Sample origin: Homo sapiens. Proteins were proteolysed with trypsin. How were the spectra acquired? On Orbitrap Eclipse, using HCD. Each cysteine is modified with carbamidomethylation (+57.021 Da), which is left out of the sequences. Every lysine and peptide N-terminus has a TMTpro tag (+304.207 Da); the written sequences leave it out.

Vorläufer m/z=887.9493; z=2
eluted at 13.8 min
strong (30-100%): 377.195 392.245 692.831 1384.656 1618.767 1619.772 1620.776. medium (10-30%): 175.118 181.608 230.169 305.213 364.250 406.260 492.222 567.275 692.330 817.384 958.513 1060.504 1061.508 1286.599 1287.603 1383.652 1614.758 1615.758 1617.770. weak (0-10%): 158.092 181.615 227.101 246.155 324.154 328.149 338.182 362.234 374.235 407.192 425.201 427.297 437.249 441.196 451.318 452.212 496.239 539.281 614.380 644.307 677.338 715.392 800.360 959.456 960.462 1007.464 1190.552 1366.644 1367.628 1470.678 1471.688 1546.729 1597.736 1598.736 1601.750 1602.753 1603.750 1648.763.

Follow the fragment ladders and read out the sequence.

Precursor at m/z 887.9493 and 2+, hence neutral mass 1773.884 Da.

y ladder, read from the C-terminal end, beginning with water plus a proton (19.018):
y1 175.118: +156.100 = R
y2 246.155: +71.037 = A
y3 377.195: +131.040 = M
y4 492.222: +115.027 = D
y? 817.384: +325.162 = a gap, not read here
y? 959.456: +142.072 = maybe A + A
y? 1060.504: +101.048 = T
y? 1286.599: +226.095 = a gap that could be E + P
y? 1383.652: +97.053 = P
MH+ minus the last y ion: 391.24 = S with the terminal +304.21

The b-ion series, read from the N-terminus, with a start of 1.007 (one proton):
b1 392.245: +391.238 = S with the terminal +304.21
b? 715.392: +323.147 = a gap that could be H + W
b? 958.513: +243.121 = a gap that could be R + S

So far the sequence reads SP(226.095 Da)T(142.072 Da)(325.162 Da)DMAR, with masses in place of the unread parts.

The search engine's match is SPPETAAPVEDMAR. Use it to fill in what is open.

PE weighs 226.095, for the gap of 226.095.
AA weighs 142.074, for the gap of 142.072.
PVE weighs 325.164, for the gap of 325.162.
Peptide mass: 1773.889 Da (calculated).

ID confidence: secure
Interpreted peaks:
158.092,y1-NH3
175.118,y1
246.155,y2
305.213,intact tag
324.154,internal PPE
328.149,internal PET
364.250,a1
377.195,y3
392.245,b1
425.201,internal PPET
441.196,internal PVED
492.222,y4
496.239,internal PPETA
567.275,internal PPETAA
692.330,y13++
715.392,b4
800.360,y7-NH3
817.384,y7
958.513,b7
959.456,y9
960.462,y9 iso1
1060.504,y10
1286.599,y12
1383.652,y13